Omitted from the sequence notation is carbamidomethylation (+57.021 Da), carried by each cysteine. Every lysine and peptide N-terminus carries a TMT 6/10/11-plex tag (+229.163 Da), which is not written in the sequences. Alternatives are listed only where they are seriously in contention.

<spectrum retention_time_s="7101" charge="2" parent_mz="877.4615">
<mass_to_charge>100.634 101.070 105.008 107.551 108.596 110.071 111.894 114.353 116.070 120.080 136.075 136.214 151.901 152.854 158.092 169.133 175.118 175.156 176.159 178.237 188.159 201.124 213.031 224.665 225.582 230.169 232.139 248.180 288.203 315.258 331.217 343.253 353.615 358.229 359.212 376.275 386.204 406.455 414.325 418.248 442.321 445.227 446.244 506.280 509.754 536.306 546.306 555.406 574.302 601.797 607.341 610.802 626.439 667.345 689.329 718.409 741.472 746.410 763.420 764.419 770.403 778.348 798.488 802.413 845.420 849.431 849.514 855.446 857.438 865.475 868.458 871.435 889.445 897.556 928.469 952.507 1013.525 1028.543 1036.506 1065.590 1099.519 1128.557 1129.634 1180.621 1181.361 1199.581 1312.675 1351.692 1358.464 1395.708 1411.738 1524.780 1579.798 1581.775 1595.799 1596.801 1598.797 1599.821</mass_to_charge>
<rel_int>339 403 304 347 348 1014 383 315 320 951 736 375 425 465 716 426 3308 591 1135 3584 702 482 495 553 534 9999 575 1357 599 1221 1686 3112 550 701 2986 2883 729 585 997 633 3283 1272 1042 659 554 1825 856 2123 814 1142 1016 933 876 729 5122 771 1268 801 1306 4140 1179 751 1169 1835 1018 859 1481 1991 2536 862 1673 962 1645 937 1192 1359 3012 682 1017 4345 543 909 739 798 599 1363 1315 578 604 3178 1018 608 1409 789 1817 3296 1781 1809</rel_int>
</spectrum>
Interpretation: ESQDISFTTLVER (confidence 0.99)
Mods: only the fixed ones; Elemental formula: C73[13C]4H125N18[15N]O27; Calculated mass: 1752.9097 Da; Precursor error: -0.7 ppm; Matched intensity: 38%; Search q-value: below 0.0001; Taxon: Felis catus; Observed mass: 1752.908 Da; Order not shown by the fragments: T8-L10, V11-E12
Interpreted peaks: 230.169: intact tag, 689.329: b4, 1065.590: y9, 175.118: y1, 1395.708: y12, 359.212: b1, 802.413: b5, 331.217: a1, 868.458: p-H2O 2+, 889.445: b6, 1579.798: b12, 952.507: y8, 446.244: b2, 1036.506: b7, 871.435: b6-H2O, 120.080: imm(F), 865.475: y7, 546.306: a3, 574.302: b3, 1180.621: y10, 718.409: y6, 386.204: y3-NH3, 158.092: y1-NH3, 418.248: a2, 1351.692: b10, 101.070: imm(Q)

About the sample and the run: The sample analysed here came from Felis catus. Sample details: material: kidney cortex. The digest was prepared with trypsin. MS instrument: Orbitrap Fusion Lumos.